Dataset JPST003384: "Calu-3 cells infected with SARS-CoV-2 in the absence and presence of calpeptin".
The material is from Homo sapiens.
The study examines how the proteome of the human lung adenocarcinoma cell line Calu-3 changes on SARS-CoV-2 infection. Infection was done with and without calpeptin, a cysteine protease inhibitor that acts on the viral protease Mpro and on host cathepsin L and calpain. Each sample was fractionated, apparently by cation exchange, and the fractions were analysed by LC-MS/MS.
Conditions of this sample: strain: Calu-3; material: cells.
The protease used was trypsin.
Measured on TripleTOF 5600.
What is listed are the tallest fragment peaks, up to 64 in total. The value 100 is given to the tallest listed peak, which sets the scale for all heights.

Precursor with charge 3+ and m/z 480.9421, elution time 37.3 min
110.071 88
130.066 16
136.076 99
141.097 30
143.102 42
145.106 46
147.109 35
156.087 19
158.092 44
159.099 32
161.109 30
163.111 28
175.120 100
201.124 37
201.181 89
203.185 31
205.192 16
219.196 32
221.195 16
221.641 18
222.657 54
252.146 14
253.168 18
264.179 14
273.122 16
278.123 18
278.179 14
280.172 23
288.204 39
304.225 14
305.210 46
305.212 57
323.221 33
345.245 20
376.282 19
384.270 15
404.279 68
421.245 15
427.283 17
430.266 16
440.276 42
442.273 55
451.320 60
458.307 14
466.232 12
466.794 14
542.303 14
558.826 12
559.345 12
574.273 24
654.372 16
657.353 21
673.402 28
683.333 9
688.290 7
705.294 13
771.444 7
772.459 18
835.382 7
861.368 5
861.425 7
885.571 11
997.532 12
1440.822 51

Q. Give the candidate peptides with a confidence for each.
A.
  [iTRAQ8plex]-VYSLDDIRR: good

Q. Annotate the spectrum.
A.
  136.076 Y immonium
  158.092 y1-NH3
  175.120 y1
  222.657 y3^2
  280.172 y4^2
  305.212 tag ion
  376.282 a1
  404.279 b1
  427.283 y3-NH3
  542.303 y4-NH3
  559.345 y4
  654.372 b3
  997.532 b6
  1440.822 prec

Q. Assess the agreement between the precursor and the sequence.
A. theoretical_mz=480.9419; error=+0.4 ppm.

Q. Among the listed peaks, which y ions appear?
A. y1, y3 and y4.

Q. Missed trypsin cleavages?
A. Missed sites: 1, after R8.